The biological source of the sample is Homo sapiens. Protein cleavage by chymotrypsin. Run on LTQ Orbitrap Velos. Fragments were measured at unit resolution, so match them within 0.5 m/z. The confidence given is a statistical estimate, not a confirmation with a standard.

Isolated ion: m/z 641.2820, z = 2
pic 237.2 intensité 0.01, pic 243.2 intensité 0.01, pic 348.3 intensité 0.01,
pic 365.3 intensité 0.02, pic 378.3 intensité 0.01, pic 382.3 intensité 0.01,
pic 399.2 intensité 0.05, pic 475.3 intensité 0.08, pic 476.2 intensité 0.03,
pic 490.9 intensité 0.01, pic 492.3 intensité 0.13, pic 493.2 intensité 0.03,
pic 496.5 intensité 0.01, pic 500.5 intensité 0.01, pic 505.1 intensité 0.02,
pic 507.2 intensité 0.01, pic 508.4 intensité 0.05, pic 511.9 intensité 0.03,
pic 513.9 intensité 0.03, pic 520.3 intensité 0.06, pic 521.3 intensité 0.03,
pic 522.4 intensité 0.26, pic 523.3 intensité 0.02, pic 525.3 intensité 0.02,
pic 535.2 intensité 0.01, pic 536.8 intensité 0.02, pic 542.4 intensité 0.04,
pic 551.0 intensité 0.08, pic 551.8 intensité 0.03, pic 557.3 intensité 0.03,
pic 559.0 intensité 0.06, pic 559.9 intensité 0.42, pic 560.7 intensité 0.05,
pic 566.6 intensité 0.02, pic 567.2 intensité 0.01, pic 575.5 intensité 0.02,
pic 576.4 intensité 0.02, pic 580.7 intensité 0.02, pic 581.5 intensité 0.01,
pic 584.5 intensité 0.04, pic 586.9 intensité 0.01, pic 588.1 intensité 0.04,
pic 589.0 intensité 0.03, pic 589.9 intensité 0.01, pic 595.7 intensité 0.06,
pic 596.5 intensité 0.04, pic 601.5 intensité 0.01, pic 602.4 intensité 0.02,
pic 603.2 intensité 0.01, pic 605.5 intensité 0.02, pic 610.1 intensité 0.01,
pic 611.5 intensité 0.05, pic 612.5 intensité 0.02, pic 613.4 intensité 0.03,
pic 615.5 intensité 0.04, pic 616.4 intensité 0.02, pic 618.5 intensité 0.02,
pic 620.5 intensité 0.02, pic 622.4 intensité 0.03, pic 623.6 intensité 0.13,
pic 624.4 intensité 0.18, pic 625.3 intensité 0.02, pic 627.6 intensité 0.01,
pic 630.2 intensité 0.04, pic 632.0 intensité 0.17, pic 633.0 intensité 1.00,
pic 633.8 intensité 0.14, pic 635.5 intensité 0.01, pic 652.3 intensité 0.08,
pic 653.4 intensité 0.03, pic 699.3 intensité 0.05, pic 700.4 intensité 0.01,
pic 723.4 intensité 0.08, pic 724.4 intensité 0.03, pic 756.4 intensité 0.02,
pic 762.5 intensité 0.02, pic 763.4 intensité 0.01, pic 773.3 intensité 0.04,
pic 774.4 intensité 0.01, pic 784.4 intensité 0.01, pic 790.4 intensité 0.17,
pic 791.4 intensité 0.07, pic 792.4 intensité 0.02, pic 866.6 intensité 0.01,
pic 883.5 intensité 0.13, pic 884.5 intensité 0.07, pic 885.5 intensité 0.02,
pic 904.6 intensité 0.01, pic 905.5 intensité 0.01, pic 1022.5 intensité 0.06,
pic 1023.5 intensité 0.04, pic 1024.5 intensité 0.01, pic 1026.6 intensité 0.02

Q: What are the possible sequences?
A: NQRC(+57.02)AC(+57.02)PRGY
Estimated confidence: 99%

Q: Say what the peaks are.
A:
492.3	y4
652.3	y5
723.4	y6
883.5	y7
520.3	y8^2+
399.2	b3
790.4	b6
522.4	b8^2+
551.0	b9^2+
475.3	y4-NH3
1022.5	y8-NH3
773.3	b6-NH3
632.0	parent-H2O^2+
476.2	y4-NH3 13C
493.2	y4 13C
653.4	y5 13C
724.4	y6 13C
774.4	b6-NH3 13C
791.4	b6 13C
884.5	y7 13C
1023.5	y8-NH3 13C

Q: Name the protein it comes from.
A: Netrin-G2 (NTNG2, Q96CW9), residues 472 to 481.

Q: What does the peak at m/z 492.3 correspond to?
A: The peak at m/z 492.3 comes from y4, that is, the last 4 residues (PRGY), charge 1+.